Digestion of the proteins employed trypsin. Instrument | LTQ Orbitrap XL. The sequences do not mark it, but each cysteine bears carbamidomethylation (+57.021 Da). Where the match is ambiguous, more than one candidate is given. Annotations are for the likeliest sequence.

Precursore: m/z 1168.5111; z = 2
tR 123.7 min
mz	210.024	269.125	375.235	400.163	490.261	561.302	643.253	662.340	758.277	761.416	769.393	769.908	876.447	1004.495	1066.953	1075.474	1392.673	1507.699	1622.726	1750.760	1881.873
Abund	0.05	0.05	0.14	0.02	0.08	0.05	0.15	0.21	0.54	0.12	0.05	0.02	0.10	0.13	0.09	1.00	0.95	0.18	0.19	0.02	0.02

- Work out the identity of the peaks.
  int PGN: 269.125
y3: 375.235
int PGNM: 400.163
y4: 490.261
y5: 561.302
int PGNMQD: 643.253
y6: 662.340
y7: 761.416
y8: 876.447
y9: 1004.495
y19-NH3^2: 1066.953
y19^2: 1075.474
y12: 1392.673
y13: 1507.699
y14: 1622.726
y15: 1750.760

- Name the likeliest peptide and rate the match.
  GEPGNMQDDPQYQDVTADVTR [near certain]

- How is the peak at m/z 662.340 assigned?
  For m/z 662.340, the assignment is y6: the last 6 residues (TADVTR), charge 1+.

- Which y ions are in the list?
  y3, y4, y5, y6, y7, y8, y9, y12, y13, y14, y15 and y19.

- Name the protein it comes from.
  Dihydropteroate synthase (folP, Q88DV2), residues 150 to 170.

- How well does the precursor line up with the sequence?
  The deviation from the calculated m/z of 1168.5084 is +2.3 ppm.